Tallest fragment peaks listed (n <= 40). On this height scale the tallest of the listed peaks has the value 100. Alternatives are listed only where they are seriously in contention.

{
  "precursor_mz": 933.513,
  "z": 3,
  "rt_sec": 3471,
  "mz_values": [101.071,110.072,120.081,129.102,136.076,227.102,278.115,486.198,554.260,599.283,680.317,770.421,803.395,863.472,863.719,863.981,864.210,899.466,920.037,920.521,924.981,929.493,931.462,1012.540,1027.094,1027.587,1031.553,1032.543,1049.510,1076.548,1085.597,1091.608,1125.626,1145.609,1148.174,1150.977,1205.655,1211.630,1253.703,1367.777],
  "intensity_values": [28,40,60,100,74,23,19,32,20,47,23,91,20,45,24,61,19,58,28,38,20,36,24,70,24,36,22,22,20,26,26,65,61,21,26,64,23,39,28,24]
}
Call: EPYNIETILMEVLKLLEPEIQQR (90%)
Modifications: none; Cleavages seen: 11 of 22; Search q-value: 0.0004; Species: Akkermansia muciniphila; Observed mass: 2797.517 Da; Residues the ladder does not order: E1-P2, Y3-N4, T7-I8, M10-L13, P18-R23
Peak identities:
- y6, 770.421
- y7, 899.466
- y8, 1012.540
- y9, 1125.626
- y10, 1253.703
- y14^2, 863.472
- y15^2, 920.037
- y17^2, 1027.094
- y18^2, 1091.608
- y19^2, 1148.174
- b2, 227.102
- b4-H2O, 486.198
- b5-H2O, 599.283
- YN internal, 278.115
- imm. Q, 101.071
- imm. Y, 136.076
- y14^2 13C, 863.981
- y17^2 13C, 1027.587

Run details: Sample origin: Akkermansia muciniphila ATCC BAA-835. The sample: strain: MucT (ATCC BAA-835); material: cells; medium: basal medium; treatment: vehicle control; time: 12 h. Peptides were produced with trypsin as the protease. Run on Orbitrap Exploris 480, fragmented with HCD.